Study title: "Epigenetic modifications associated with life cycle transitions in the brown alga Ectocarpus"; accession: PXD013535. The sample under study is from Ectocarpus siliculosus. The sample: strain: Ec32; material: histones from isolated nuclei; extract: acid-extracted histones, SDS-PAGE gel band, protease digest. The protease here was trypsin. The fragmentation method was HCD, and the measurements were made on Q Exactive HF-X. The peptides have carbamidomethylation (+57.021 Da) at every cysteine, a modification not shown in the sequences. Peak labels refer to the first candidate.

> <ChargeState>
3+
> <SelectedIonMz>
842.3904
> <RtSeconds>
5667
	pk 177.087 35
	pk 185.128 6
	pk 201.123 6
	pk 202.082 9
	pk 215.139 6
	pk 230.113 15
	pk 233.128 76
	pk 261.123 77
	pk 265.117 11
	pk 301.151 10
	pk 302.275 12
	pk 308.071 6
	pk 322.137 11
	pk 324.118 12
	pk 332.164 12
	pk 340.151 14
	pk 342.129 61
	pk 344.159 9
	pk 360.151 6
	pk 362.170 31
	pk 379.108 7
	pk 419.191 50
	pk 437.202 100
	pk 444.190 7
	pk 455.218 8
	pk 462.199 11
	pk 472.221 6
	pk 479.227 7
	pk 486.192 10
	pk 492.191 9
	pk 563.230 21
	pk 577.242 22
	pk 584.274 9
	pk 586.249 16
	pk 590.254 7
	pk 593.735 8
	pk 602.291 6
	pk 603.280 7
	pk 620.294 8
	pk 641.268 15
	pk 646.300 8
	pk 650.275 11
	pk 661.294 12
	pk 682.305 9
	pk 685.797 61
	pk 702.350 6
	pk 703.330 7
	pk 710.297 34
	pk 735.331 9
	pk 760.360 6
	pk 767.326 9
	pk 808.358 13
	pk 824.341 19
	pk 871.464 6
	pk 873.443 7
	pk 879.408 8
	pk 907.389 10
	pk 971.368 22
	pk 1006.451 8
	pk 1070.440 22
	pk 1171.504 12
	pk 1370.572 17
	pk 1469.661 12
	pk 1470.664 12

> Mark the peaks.
177.087 [y_2 +TG] | 340.151 [y_3 +Y] | 437.202 [y_4 +P] | 584.274 [y_5 +F] | 185.128 [b_2 +LA] | 332.164 [b_3 +M[+15.9949]] | 492.191 [b_4 +C] | 563.230 [b_5 +A] | 710.297 [b_6 +F] | 767.326 [b_7 +G] | 824.341 [b_8 +G] | 971.368 [b_9 +M[+15.9949]] | 1070.440 [b_10 +V] | 1171.504 [b_11 +T] | 1370.572 [b_13 +QA] | 1469.661 [b_14 +V] | 322.137 [y_3-18] | 419.191 [y_4-18] | 646.300 [b_6-64] | 1006.451 [b_10-64] | 682.305 [a_6] | 301.151 [int TQA] | 344.159 [int PYT-18] | 360.151 [int TNSG] | 362.170 [int PYT] | 379.108 [int AM[+15.9949]C] | 1470.664 [b_14 iso1]

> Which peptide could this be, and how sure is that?
LAM[+15.9949]CAFGGM[+15.9949]VTQAVLTNSGFPYTG
Estimated confidence: 0.99

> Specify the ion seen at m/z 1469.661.
m/z 1469.661, ion b_14, the first 14 residues (LAMCAFGGMVTQAV), charge 1+.

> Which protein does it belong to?
Light harvesting complex protein (LHCP34, D7FWB9), residues 188 to 211.

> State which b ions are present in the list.
b2, b3, b4, b5, b6, b7, b8, b9, b10, b11, b13 and b14.

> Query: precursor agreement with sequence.
Expected m/z 842.3885; deviation +2.3 ppm.